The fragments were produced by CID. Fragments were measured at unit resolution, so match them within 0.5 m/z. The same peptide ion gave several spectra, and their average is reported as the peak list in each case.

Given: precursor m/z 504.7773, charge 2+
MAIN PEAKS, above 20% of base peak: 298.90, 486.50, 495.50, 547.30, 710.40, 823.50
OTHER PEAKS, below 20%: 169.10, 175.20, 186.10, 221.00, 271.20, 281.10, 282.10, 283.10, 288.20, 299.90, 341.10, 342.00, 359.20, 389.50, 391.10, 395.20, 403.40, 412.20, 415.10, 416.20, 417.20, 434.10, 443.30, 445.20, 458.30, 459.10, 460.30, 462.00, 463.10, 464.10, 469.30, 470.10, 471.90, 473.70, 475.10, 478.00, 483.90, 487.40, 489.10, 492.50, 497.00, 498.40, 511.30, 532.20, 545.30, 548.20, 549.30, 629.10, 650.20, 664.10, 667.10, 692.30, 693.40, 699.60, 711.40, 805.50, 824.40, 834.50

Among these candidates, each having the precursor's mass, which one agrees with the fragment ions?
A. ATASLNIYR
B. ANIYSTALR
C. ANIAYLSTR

Choose B, ANIYSTALR. The b and y ion matches total 4 for A, 15 for B and 8 for C.

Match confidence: firm, 99%
Fragment assignments: 175.20 y1 | 288.20 y2 | 359.20 y3 | 460.30 y4 | 547.30 y5 | 710.40 y6 | 823.50 y7 | 469.30 y8++ | 186.10 b2 | 549.30 b5 | 834.50 b8 | 443.30 y4-NH3 | 692.30 y6-H2O | 805.50 y7-H2O | 169.10 b2-NH3 | 281.10 b3-H2O | 282.10 b3-NH3 | 445.20 b4-NH3 | 532.20 b5-NH3 | 495.50 parent-H2O++ | 548.20 y5 isotope | 711.40 y6 isotope | 824.40 y7 isotope